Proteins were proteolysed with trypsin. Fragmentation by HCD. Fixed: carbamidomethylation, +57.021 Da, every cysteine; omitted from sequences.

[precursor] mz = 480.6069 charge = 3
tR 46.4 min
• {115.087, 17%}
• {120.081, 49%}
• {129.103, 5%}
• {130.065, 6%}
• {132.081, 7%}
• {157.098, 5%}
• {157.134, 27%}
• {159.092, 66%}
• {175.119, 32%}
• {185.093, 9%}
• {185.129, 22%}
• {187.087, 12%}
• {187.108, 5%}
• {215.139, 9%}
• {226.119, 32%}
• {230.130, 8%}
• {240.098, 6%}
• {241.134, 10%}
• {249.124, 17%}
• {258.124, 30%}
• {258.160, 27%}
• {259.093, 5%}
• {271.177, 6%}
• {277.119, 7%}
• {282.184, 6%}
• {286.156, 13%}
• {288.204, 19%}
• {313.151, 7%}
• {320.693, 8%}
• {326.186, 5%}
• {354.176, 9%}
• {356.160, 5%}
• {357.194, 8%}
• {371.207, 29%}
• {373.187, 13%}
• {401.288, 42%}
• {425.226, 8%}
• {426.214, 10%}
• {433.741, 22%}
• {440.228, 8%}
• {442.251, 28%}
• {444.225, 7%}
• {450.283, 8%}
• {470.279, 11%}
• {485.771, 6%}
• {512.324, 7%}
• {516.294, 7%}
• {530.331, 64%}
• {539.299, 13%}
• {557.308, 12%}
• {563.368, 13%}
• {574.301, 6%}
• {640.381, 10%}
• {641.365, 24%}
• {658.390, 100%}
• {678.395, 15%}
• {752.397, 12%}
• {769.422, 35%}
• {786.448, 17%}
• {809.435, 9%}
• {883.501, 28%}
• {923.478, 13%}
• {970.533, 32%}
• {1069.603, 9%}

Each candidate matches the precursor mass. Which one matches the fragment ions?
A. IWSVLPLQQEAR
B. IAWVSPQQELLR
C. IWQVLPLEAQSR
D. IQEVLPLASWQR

B, that is, IAWVSPQQELLR. b and y ions matched: 1 for A, 15 for B, 2 for C and 4 for D.

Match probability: 99%
Matched peaks: y1 at 175.119; y2 at 288.204; y3 at 401.288; y4 at 530.331; y5 at 658.390; y6 at 786.448; y7 at 883.501; y7^2+ at 442.251; y8 at 970.533; y8^2+ at 485.771; y9 at 1069.603; b2 at 185.129; b3 at 371.207; b4 at 470.279; b5 at 557.308; y2-NH3 at 271.177; y4-H2O at 512.324; y5-H2O at 640.381; y5-NH3 at 641.365; y5-H2O^2+ at 320.693; y6-NH3 at 769.422; y7-NH3^2+ at 433.741; b5-H2O at 539.299; a2 at 157.134; int(SP-CO) at 157.098; int(SP) at 185.093; int(VS) at 187.108; int(PQ) at 226.119; int(AW-CO) at 230.130; int(AW) at 258.124; int(WV-CO) at 258.160; int(WV) at 286.156; int(SPQ) at 313.151; int(PQQ) at 354.176; int(AWV) at 357.194; int(WVS) at 373.187; int(AWVS) at 444.225; immonium W at 159.092